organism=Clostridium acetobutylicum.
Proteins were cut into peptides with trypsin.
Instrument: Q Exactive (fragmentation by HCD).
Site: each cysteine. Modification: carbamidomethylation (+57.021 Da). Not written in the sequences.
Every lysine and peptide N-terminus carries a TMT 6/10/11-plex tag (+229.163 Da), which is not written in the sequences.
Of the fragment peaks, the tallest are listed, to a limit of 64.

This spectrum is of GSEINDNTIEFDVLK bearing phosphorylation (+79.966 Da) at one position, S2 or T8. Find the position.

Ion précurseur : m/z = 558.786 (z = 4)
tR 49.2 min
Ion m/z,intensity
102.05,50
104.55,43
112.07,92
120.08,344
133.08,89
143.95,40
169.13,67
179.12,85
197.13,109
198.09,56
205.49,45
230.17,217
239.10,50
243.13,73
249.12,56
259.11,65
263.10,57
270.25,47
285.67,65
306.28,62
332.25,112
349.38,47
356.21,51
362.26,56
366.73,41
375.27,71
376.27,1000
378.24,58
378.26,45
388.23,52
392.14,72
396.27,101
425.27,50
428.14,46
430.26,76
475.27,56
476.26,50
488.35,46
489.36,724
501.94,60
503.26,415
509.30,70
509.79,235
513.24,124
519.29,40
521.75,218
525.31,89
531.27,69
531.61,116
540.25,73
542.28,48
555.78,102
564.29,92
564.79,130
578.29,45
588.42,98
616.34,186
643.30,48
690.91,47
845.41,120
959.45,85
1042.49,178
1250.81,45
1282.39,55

The modification is assigned to T8: GSEINDNT[Phospho]IEFDVLK. b3 at 503.26, b4 at 616.34 and b6 at 845.41 will fit T8 but will not fit S2.

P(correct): 99%
Peak identities: [(376.27, "y1"), (489.36, "y2"), (588.42, "y3"), (503.26, "b3"), (616.34, "b4"), (845.41, "b6"), (959.45, "b7"), (356.21, "b2-H2O"), (1042.49, "b8-H3PO4"), (475.27, "a3"), (243.13, "int(EI)"), (263.10, "int(FD)"), (392.14, "int(EFD)"), (102.05, "immonium E"), (120.08, "immonium F"), (230.17, "cleaved tag")]